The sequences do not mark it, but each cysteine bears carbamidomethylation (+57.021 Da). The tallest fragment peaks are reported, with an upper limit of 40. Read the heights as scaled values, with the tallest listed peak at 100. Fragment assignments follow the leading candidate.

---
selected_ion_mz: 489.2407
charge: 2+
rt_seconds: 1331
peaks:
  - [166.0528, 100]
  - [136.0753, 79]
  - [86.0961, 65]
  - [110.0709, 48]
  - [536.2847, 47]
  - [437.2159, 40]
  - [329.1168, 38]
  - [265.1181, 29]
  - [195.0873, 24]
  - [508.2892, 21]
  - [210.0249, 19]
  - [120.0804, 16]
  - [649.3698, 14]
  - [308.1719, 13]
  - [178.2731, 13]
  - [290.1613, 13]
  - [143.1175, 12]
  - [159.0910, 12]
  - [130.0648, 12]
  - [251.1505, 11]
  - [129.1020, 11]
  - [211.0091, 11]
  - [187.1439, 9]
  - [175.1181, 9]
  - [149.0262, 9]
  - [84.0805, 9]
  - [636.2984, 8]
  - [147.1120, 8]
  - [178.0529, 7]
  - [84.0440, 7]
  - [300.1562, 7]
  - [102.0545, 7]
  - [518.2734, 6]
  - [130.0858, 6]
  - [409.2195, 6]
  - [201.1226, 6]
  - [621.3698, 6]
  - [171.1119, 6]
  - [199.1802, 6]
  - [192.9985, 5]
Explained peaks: y1 (166.0528); y2 (329.1168); b2 (195.0873); b3 (308.1719); b4 (437.2159); b5 (536.2847); b6 (649.3698); y2-CH4SO (265.1181); b3-H2O (290.1613); b5-H2O (518.2734); a4 (409.2195); a5 (508.2892); a6 (621.3698); GL-CO internal (143.1175); GL internal (171.1119); GLE internal (300.1562); E-H2O immonium (84.0440); L/I immonium (86.0961); E immonium (102.0545); H immonium (110.0709); Y immonium (136.0753)
ID: HGLEVIYM(ox) (99%)
Mass error: -2.0 ppm | Termini: one end was not made by the enzyme | Order not shown by the fragments: H1-G2

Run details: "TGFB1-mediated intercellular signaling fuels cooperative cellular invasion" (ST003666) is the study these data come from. Material from Homo sapiens was analysed. Sample details: material: conditioned medium; strain: follower subpopulation. Digested with trypsin. Instrument: Thermo Orbitrap Fusion Lumos Tribrid; fragmentation: HCD.